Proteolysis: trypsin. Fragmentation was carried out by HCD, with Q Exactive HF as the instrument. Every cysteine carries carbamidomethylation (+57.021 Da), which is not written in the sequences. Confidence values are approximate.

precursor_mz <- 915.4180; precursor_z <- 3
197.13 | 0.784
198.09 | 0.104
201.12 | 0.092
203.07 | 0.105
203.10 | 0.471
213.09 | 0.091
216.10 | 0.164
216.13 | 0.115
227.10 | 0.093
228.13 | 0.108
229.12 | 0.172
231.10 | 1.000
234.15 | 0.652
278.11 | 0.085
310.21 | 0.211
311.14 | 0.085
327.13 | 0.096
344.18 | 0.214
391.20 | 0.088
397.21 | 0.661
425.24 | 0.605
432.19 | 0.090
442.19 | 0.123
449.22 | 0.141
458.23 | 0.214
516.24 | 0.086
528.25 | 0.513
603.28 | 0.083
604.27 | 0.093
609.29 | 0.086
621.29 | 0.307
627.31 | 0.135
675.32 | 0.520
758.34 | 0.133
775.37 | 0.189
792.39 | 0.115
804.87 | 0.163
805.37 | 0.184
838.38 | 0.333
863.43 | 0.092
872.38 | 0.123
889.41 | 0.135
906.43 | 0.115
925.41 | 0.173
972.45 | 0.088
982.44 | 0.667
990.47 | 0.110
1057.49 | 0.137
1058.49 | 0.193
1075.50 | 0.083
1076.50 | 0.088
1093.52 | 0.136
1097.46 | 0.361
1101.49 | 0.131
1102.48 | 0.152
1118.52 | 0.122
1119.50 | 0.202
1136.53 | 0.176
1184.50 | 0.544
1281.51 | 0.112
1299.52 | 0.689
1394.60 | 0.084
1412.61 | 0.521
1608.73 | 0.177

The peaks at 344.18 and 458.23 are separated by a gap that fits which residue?
Delta = 114.05; match: asparagine (N) (residue mass 114.04).

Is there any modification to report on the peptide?
Yes. On the peptide: carbamylation on K6.

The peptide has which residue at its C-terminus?
Lysine (K)

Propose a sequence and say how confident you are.
#1 TELNYK(carb)NTEPVLDSDGSYFMYSK 0.90

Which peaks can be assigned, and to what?
231.10	b2
197.13	internal PV
1299.52	y11
982.44	y8
397.21	y3
234.15	y2
425.24	internal PVLD
1184.50	y10
1412.61	y12
675.32	y5
528.25	y4
203.10	a2
1097.46	y9
838.38	y6
621.29	b5
458.23	b4
344.18	b3
310.21	internal PVL
1119.50	b9-NH3
775.37	b6-NH3
805.37	y14++ isotope
1608.73	y14
1136.53	b9
925.41	y7
229.12	internal LD
216.10	internal NT
804.87	y14++
449.22	internal NYK(carb)
889.41	b7-NH3
1118.52	b9-H2O
906.43	b7
216.13	y2-H2O
792.39	b6
1281.51	y11-H2O
228.13	internal LN
203.07	internal DS
198.09	internal NT-H2O
604.27	b5-NH3
227.10	internal EP
201.12	internal LD-CO
213.09	b2-H2O
391.20	internal LNY
516.24	internal K(carb)NTE
311.14	internal YF
278.11	internal NY
1394.60	y12-H2O
603.28	b5-H2O

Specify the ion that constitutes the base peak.
At m/z 231.10: b2, corresponding to the first 2 residues (TE), charge 1+.

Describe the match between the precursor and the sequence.
Theoretical m/z 915.4181; mass error -0.1 ppm.